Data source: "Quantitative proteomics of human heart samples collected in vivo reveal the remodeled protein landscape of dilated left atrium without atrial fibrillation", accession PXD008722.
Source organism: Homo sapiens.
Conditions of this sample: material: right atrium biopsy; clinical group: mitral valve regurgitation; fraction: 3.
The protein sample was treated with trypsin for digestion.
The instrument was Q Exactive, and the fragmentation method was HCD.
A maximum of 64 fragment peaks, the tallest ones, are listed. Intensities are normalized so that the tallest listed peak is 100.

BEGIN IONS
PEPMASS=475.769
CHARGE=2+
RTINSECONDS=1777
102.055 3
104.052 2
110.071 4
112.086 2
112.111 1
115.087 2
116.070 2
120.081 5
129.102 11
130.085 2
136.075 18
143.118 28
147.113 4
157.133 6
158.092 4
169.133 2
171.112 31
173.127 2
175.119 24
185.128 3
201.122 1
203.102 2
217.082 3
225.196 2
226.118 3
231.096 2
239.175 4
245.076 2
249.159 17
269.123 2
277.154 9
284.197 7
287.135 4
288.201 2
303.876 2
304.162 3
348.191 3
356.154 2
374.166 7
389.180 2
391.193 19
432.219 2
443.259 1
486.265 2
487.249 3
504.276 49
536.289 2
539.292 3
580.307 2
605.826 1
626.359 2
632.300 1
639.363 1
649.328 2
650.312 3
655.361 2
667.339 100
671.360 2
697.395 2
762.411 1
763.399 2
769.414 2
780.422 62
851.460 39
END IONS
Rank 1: VAIYLSER
How sure: very strong
Calculated mass: 949.5233 Da
Bond coverage: 7 of 7
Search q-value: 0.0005
Protein's organism: Homo sapiens
Order not shown by the fragments: none
Labelled peaks:
  102.055 immonium E
  112.086 immonium R-NH3
  136.075 immonium Y
  143.118 a2
  157.133 internal-AI-CO
  158.092 y1-NH3
  171.112 b2
  173.127 internal-LS-CO
  175.119 y1
  185.128 internal-AI
  201.122 internal-LS
  217.082 internal-SE
  249.159 internal-IY-CO
  277.154 internal-IY
  284.197 b3
  287.135 y2-NH3
  304.162 y2
  348.191 internal-AIY
  374.166 y3-NH3
  391.193 y3
  486.265 y4-H2O
  487.249 y4-NH3
  504.276 y4
  649.328 y5-H2O
  650.312 y5-NH3
  667.339 y5
  762.411 y6-H2O
  763.399 y6-NH3
  780.422 y6
  851.460 y7